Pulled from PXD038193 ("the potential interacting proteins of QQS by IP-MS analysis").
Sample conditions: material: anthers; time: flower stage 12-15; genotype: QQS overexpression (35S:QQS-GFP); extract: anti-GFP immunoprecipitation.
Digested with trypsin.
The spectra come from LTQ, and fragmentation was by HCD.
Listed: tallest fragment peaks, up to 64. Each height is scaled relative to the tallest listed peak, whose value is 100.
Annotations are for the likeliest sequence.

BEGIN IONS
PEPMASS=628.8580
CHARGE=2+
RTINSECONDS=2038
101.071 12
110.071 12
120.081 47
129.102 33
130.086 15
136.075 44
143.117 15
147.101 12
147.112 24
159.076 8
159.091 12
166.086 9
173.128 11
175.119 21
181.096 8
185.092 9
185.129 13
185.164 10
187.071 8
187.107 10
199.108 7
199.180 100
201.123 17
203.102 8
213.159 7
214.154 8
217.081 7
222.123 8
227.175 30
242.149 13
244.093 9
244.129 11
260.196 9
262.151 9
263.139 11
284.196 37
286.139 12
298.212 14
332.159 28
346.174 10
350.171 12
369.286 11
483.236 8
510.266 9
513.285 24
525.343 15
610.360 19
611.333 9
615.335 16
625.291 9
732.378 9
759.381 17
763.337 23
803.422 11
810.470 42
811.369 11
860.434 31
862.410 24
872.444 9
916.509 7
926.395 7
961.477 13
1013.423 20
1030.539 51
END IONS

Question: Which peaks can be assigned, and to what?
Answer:
| m/z | ion |
|---|---|
| 199.180 | a2+ |
| 1030.539 | y10+ |
| 284.196 | b3+ |
| 129.102 | y1-H2O+ |
| 860.434 | y8+ |
| 227.175 | b2+ |
| 147.112 | y1+ |
| 759.381 | y7+ |
| 615.335 | y5+ |
| 130.086 | y1-NH3+ |
| 260.196 | y2+ |

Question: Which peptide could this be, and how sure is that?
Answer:
* LIGLTGSPEEIK (99%)

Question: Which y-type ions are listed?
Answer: y1, y2, y5, y7, y8 and y10.

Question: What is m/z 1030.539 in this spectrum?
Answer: Peak at m/z 1030.539, assigned y10+: the last 10 residues (GLTGSPEEIK), charge 1+.